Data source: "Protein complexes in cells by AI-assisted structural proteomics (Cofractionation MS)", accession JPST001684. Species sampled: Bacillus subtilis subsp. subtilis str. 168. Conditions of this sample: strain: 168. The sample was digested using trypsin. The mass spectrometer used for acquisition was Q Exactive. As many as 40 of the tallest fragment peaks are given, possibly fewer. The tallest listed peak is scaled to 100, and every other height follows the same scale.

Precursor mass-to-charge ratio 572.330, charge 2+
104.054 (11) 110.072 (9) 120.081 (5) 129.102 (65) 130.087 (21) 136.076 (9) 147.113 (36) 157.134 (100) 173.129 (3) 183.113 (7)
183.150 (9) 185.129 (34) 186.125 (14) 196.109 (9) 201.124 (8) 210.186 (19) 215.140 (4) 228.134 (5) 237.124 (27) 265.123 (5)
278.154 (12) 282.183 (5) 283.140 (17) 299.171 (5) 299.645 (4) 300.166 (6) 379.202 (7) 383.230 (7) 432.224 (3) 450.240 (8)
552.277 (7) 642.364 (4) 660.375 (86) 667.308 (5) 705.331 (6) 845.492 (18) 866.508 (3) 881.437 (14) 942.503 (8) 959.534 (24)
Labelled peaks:
m/z 147.113: y1
m/z 278.154: y2
m/z 379.202: y3
m/z 450.240: y4
m/z 660.375: y6
m/z 845.492: y8
m/z 959.534: y9
m/z 185.129: b2
m/z 299.171: b3
m/z 383.230: b8^2
m/z 866.508: b9
m/z 129.102: y1-18
m/z 130.087: y1-17
m/z 432.224: y4-18
m/z 642.364: y6-18
m/z 942.503: y9-17
m/z 157.134: a2
m/z 186.125: int(GK)
m/z 228.134: int(LN)
m/z 282.183: int(PIA)
m/z 300.166: int(NGK)
m/z 104.054: imm M
Suggested sequence: ALNGKPIATMK
Conf.: secure, 99%
PTMs: none | Theoretical neutral mass: 1142.6482 Da | Intensity explained: 74% | Species: Bacillus subtilis | Cleavage: one end was not made by the enzyme | Order not fixed by the main ion series: A1-L2, G4-K5, P6-I7